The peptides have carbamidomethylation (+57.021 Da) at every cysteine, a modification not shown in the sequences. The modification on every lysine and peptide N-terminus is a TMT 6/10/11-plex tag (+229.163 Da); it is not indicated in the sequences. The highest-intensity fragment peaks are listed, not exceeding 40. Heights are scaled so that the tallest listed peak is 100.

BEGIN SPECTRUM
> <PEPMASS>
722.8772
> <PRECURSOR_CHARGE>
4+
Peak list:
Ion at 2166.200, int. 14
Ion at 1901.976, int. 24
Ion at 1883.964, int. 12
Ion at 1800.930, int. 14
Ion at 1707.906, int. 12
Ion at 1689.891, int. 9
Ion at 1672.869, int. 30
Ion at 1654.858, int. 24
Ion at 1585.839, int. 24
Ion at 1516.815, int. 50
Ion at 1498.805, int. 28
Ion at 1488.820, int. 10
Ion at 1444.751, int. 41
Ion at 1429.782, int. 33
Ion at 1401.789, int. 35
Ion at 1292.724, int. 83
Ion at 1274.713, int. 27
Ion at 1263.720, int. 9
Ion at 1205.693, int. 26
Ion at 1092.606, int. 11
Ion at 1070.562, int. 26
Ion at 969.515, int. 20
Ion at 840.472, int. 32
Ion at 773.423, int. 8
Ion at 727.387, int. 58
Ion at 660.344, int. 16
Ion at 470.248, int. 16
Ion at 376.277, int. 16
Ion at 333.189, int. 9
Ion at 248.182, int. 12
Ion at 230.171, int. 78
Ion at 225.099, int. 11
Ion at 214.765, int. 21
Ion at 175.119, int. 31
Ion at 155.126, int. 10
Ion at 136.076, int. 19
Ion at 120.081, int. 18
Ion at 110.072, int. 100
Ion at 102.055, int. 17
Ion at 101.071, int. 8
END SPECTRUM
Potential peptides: {"LRPYFEGLSHSSSQTEIGSIHSAR": "99%"}
Chemical formula: C123[13C]4H199N36[15N]O40 | Calculated monoisotopic mass: 2887.4780 Da | Bonds covered: 12 of 23 | From protein: Phosphofurin acidic cluster sorting protein 2 (PACS2, Q86VP3) | Taxon: Homo sapiens | Neutral mass: 2887.480 Da | Order taken from the database: L1-G7, S12-Q14, G18-I20, S22-A23
Peak labels:
immonium Q	101.071
immonium E	102.055
immonium H	110.072
immonium F	120.081
immonium Y	136.076
y1	175.119
int. SH	225.099
whole tag	230.171
y3	333.189
y4	470.248
y7	727.387
y8	840.472
y9	969.515
y10	1070.562
b7	1092.606
b8	1205.693
b9-H2O	1274.713
b9	1292.724
a10	1401.789
b10	1429.782
precursor++	1444.751
a11	1488.820
b11-H2O	1498.805
b11	1516.815
b12-H2O	1585.839
b13-H2O	1672.869
b14-H2O	1800.930
b15-H2O	1901.976

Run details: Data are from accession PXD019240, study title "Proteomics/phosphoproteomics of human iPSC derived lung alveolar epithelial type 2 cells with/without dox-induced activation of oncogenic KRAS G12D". Organism(s): Homo sapiens. Conditions of this sample: strain: iPSC line with NKX2-1 GFP and SFTPC tdTomato reporters; material: iPSC-derived alveolar epithelial type 2 cells; genotype: doxycycline-inducible KRAS G12D in AAVS1; extract: whole proteome; tmt mix: doxycycline vs vehicle. Protease: trypsin. Measurements were performed with Q Exactive HF-X as the instrument. Charge deconvolution was applied to those fragments whose charge was readable.